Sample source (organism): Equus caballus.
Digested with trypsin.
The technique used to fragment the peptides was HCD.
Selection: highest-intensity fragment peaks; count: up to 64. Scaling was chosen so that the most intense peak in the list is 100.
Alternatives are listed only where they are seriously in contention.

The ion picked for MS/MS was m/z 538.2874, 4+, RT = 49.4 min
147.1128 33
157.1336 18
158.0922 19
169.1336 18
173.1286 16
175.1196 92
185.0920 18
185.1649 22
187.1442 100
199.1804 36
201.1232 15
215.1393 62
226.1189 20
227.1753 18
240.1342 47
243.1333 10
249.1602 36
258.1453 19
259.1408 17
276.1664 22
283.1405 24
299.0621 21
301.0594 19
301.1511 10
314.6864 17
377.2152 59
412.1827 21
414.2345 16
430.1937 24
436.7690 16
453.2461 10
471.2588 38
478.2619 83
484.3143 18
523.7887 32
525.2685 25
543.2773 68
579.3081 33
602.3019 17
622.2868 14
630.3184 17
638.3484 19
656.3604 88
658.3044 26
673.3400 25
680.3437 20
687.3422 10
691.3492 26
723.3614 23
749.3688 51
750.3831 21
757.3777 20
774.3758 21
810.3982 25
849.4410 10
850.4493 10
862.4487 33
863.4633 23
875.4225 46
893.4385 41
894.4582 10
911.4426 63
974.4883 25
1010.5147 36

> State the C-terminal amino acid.
Arginine [R].

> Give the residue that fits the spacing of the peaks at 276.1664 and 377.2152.
That is a gap of 101.0488, so it matches threonine (T) (residue mass 101.0477).

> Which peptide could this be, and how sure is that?
GDKELLIGGEKVTSGSTTTTR
Est. probability: 0.99

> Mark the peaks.
158.0922: y1-17 | 173.1286: VT-28 internal | 175.1196: y1 | 199.1804: LL-28 internal | 201.1232: VT internal | 215.1393: EL-28 internal | 227.1753: LL internal | 240.1342: KE-18 internal | 243.1333: EL internal | 258.1453: KE internal | 259.1408: y2-17 | 276.1664: y2 | 283.1405: b3-18 | 301.1511: b3 | 377.2152: y3 | 412.1827: b4-18 | 414.2345: GEKV internal | 430.1937: b4 | 478.2619: y4 | 484.3143: KELL internal | 525.2685: b5-18 | 543.2773: b5 | 579.3081: y5 | 638.3484: b6-18 | 656.3604: b6 | 691.3492: y14(2+) | 723.3614: y7 | 810.3982: y8 | 893.4385: y9-18 | 911.4426: y9 | 1010.5147: y10

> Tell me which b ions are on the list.
b3, b4, b5 and b6.

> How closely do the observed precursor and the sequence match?
We calculate m/z 538.2879, so the error is -1.0 ppm.